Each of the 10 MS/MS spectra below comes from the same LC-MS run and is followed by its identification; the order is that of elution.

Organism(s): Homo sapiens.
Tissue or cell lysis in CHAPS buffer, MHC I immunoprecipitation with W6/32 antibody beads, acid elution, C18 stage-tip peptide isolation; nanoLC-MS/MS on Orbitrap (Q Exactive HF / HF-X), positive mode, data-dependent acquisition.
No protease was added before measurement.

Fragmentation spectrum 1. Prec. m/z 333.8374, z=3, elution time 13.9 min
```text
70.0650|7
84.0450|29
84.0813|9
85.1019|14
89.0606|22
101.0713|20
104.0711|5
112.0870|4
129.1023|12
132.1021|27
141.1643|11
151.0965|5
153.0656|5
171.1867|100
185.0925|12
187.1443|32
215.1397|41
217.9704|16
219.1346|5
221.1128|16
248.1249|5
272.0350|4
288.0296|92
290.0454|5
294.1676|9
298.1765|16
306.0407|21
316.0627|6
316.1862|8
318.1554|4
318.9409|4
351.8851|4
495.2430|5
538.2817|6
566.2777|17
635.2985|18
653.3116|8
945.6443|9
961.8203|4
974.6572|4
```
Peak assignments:
- 84.0450: Imm-Q-17
- 101.0713: Imm-Q
- 112.0870: Imm-R-17
- 132.1021: y(1)
- 219.1346: y(2)
- 248.1249: b(4)^2+
- 294.1676: b(2)
- 318.1554: b(6)-18^2+
- 495.2430: b(4)
- 538.2817: a(5)
- 566.2777: b(5)
- 635.2985: b(6)-18
- 653.3116: b(6)
Ranked matches:
1. RHSNASQSL (prob. 0.99)
Mods: none; Calculated mass: 998.4894 Da; Error: +1.0 ppm; Explained intensity: 24%; Bond coverage: 6 of 8; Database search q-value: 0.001

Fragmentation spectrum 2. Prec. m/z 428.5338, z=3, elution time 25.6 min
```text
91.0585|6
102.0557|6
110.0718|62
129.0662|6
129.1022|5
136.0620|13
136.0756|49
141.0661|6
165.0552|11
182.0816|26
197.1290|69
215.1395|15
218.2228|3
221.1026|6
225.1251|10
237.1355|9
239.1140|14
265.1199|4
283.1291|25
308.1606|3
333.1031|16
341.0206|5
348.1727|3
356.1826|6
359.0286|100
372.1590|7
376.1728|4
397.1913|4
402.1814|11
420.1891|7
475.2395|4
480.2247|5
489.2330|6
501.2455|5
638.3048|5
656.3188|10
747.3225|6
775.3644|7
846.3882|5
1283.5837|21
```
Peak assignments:
- 102.0557: a(1)
- 110.0718: Imm-H
- 136.0756: Imm-Y
- 182.0816: y(1)
- 215.1395: a(2)
- 221.1026: int TH-18
- 225.1251: b(2)-18
- 237.1355: int HV
- 239.1140: int TH
- 265.1199: y(2)-18
- 283.1291: y(2)
- 372.1590: b(3)-18
- 376.1728: int THH
- 397.1913: y(6)^2+
- 402.1814: y(3)-18
- 420.1891: y(3)
- 475.2395: int THHV
- 501.2455: y(4)-18
- 638.3048: y(5)-18
- 656.3188: y(5)
- 747.3225: b(6)-18
- 775.3644: y(6)-18
- 846.3882: b(7)-18
- 1283.5837: parent
Ranked matches:
1. ELM[Oxidation]THHVHTY (prob. 0.99)
Mods: oxidation on M3; Calculated mass: 1282.5765 Da; Error: +2.4 ppm; Explained intensity: 55%; Bond coverage: 5 of 9; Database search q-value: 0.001

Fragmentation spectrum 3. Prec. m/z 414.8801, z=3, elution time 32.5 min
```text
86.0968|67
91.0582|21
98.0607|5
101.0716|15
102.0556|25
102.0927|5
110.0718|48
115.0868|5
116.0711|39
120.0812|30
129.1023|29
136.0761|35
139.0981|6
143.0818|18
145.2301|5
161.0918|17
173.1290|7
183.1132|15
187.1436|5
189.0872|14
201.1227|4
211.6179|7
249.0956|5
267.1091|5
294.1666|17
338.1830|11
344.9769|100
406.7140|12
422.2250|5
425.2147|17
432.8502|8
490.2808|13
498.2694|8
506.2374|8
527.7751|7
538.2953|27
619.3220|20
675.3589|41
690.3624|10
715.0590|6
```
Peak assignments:
- 86.0968: Imm-L/I
- 102.0556: Imm-E
- 110.0718: Imm-H
- 136.0761: Imm-Y
- 161.0918: a(2)
- 189.0872: b(2)
- 338.1830: y(2)
- 406.7140: y(6)^2+
- 425.2147: y(3)
- 527.7751: y(8)^2+
- 538.2953: y(4)
- 675.3589: y(5)
Ranked matches:
1. STLEHHLSRY (prob. 0.99)
Mods: none; Calculated mass: 1241.6153 Da; Error: +2.6 ppm; Explained intensity: 43%; Bond coverage: 6 of 9; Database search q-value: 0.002

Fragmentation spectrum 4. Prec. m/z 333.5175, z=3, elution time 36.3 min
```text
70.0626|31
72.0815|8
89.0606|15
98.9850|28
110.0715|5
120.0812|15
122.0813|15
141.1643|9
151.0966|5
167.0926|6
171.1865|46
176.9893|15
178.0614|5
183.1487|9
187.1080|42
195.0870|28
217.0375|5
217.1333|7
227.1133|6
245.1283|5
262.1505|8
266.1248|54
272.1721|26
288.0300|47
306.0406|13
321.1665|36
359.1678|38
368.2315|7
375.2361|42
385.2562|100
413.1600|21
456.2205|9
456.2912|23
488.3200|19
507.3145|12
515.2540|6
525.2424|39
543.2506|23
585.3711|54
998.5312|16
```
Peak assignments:
- 227.1133: b(2)-17
- 359.1678: b(3)
- 368.2315: y(3)-17
- 385.2562: y(3)
- 456.2205: b(4)
- 456.2912: y(4)
- 515.2540: a(5)
- 525.2424: b(5)-18
- 543.2506: b(5)
Ranked matches:
1. SRDPSAPRL (prob. 0.99)
Mods: none; Calculated mass: 997.5305 Da; Error: +0.2 ppm; Explained intensity: 28%; Bond coverage: 4 of 8; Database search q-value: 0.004

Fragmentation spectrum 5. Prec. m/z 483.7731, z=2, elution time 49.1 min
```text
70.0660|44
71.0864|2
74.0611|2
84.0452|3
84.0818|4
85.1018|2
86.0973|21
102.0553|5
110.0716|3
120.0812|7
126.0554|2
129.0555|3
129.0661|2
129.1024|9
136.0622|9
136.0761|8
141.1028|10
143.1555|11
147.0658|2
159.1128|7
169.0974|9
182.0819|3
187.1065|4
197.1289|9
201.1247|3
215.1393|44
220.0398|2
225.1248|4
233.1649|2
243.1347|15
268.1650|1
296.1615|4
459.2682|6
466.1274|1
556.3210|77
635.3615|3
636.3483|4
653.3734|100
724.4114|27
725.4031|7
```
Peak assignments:
- 70.0660: Imm-P
- 84.0452: Imm-E-18
- 86.0973: Imm-L/I
- 102.0553: a(1)
- 129.0661: y(2)-18
- 141.1028: int AP-28
- 169.0974: int AP
- 215.1393: a(2)
- 225.1248: b(2)-18
- 243.1347: b(2)
- 296.1615: b(3)-18
- 459.2682: y(5)
- 556.3210: y(6)
- 636.3483: y(7)-17
- 653.3734: y(7)
- 724.4114: y(8)
Ranked matches:
1. EIAPPGVRGA (prob. 0.90)
Mods: none; Calculated mass: 965.5294 Da; Error: +2.3 ppm; Explained intensity: 78%; Bond coverage: 4 of 9; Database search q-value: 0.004

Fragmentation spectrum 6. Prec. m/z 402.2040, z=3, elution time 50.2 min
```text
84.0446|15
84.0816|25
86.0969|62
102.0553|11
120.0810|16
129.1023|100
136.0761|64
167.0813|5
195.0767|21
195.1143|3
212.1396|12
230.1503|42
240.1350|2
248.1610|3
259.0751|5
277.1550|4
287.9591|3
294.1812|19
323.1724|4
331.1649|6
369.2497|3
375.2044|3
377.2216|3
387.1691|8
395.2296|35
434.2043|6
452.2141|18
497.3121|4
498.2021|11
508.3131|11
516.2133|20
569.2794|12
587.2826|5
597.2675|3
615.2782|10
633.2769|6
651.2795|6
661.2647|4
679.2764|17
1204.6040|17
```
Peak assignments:
- 84.0446: Imm-E-18
- 84.0816: Imm-K-17
- 86.0969: Imm-L/I
- 102.0553: a(1)
- 120.0810: Imm-F
- 136.0761: Imm-Y
- 212.1396: int TK-18
- 230.1503: int TK
- 259.0751: b(2)-18
- 277.1550: y(2)-17
- 294.1812: y(2)
- 377.2216: y(3)-18
- 387.1691: b(3)-18
- 395.2296: y(3)
- 508.3131: y(4)
- 516.2133: b(4)-18
- 679.2764: b(5)-18
Ranked matches:
1. EM[Oxidation]KEYITKF (prob. 0.90)
Mods: oxidation on M2; Calculated mass: 1203.5846 Da; Error: +4.6 ppm; Explained intensity: 59%; Bond coverage: 3 of 8; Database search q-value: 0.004

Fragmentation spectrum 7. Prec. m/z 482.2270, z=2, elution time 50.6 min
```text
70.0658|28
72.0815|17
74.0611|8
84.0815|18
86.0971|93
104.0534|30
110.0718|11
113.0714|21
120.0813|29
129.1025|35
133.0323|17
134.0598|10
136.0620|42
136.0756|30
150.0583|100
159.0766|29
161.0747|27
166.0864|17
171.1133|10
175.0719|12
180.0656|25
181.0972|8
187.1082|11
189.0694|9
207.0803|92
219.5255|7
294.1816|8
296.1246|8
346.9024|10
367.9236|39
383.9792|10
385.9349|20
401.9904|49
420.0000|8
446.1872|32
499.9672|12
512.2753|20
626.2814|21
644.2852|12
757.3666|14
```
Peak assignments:
- 70.0658: Imm-P
- 74.0611: Imm-T
- 84.0815: Imm-K-17
- 86.0971: Imm-L/I
- 104.0534: Imm-M
- 150.0583: y(1)
- 171.1133: int LG
- 175.0719: a(2)
- 189.0694: y(2)-18
- 207.0803: y(2)
- 446.1872: b(4)
- 626.2814: b(6)-18
- 644.2852: b(6)
- 757.3666: b(7)
Ranked matches:
1. DSKDPTLGM (prob. 0.99)
Mods: none; Calculated mass: 962.4379 Da; Error: +1.6 ppm; Explained intensity: 48%; Bond coverage: 4 of 8; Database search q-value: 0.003

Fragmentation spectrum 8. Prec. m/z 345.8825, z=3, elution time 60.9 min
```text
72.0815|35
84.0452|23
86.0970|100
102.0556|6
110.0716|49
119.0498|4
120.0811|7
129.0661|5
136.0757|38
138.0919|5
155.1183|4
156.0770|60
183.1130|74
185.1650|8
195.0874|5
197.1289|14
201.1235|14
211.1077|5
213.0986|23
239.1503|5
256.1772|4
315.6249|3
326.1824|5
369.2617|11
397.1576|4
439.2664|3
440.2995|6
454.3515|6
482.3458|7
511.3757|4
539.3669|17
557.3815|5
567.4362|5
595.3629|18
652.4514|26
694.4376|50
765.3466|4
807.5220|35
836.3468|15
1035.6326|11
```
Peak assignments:
- 72.0815: Imm-V
- 84.0452: Imm-E-18
- 86.0970: Imm-L/I
- 102.0556: a(1)
- 110.0716: Imm-H
- 156.0770: y(1)
- 195.0874: y(2)-18
- 201.1235: a(2)
- 211.1077: b(2)-18
- 213.0986: y(2)
- 256.1772: int VR
- 326.1824: y(3)
- 369.2617: int IVR
- 439.2664: y(4)
- 440.2995: int RIIG
- 482.3458: int IVRI
- 595.3629: y(5)
- 694.4376: y(6)
- 807.5220: y(7)
- 1035.6326: parent
Ranked matches:
1. EVIVRIIGH (prob. 0.99)
Mods: none; Calculated mass: 1034.6237 Da; Error: +1.9 ppm; Explained intensity: 65%; Bond coverage: 7 of 8; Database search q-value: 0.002

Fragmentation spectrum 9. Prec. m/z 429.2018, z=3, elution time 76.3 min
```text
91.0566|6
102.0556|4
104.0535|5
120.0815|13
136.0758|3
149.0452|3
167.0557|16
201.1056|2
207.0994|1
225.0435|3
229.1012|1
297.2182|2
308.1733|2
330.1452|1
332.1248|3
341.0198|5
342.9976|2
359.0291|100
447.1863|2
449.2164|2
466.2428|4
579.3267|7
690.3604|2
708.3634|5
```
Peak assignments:
- 102.0556: Imm-E
- 104.0535: Imm-M
- 120.0815: Imm-F
- 136.0758: Imm-Y
- 332.1248: b(3)-18
- 447.1863: b(4)
- 449.2164: y(3)-17
- 466.2428: y(3)
- 579.3267: y(4)
- 690.3604: y(5)-18
- 708.3634: y(5)
Ranked matches:
1. DSFPMEIRQY (prob. 0.90)
Mods: none; Calculated mass: 1284.5809 Da; Error: +2.1 ppm; Explained intensity: 26%; Bond coverage: 4 of 9; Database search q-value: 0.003

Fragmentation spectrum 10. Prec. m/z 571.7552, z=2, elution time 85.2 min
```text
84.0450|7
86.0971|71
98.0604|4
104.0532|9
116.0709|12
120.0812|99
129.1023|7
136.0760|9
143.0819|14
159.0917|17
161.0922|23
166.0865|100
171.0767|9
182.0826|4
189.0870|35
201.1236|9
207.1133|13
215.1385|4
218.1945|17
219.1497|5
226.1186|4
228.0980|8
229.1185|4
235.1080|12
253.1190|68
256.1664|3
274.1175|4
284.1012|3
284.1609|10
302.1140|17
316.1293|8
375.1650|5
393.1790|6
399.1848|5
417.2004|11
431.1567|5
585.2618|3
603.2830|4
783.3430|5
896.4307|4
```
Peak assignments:
- 84.0450: Imm-E-18
- 86.0971: Imm-L/I
- 120.0812: Imm-F
- 159.0917: Imm-W
- 161.0922: a(2)
- 166.0865: y(1)
- 171.0767: b(2)-18
- 189.0870: b(2)
- 201.1236: int ID-28
- 215.1385: int TI
- 229.1185: int ID
- 235.1080: y(2)-18
- 253.1190: y(2)
- 274.1175: int DW-28
- 284.1609: b(3)-18
- 302.1140: int DW
- 316.1293: int WE
- 393.1790: y(4)-18
- 399.1848: b(4)-18
- 417.2004: b(4)
- 431.1567: int DWE
- 585.2618: b(5)-18
- 603.2830: b(5)
Ranked matches:
1. STIDWEGTSF (prob. 0.99)
Mods: none; Calculated mass: 1141.4928 Da; Error: +2.7 ppm; Explained intensity: 81%; Bond coverage: 5 of 9; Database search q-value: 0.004